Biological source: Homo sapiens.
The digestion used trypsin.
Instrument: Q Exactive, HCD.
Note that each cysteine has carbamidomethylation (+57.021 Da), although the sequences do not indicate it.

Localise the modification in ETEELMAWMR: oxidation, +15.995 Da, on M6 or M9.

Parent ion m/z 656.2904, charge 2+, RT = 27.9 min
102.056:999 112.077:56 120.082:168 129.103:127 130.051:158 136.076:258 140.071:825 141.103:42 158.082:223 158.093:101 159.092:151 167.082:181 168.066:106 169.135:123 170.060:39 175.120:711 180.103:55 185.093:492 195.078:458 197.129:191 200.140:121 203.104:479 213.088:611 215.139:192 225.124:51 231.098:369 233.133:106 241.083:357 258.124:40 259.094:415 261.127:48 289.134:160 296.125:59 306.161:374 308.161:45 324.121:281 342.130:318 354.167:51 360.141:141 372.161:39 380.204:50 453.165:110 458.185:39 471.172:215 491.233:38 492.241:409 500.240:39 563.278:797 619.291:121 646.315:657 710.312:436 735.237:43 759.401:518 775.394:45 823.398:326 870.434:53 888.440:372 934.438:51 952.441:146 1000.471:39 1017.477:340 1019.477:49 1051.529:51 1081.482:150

Placement on M6 fits y2 at 306.161, y3 at 492.241 and y4 at 563.278; placement on M9 does not. Answer: M6 (ETEELM(+15.99)AWMR).

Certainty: high, 99%
Ions assigned:
mz,ion
102.056,a1
158.093,y1-NH3
159.092,imm W
175.120,y1
203.104,a2
213.088,b2-H2O
231.098,b2
233.133,internal LM(+15.99)-CO
241.083,internal EE-H2O
258.124,internal AW
259.094,internal EE
261.127,internal LM(+15.99)
289.134,y2-NH3
306.161,y2
342.130,b3-H2O
360.141,b3
471.172,b4-H2O
492.241,y3
563.278,y4
646.315,y5-CH4SO
710.312,y5
759.401,y6-CH4SO
823.398,y6
888.440,y7-CH4SO
934.438,y7-H2O
952.441,y7
1081.482,y8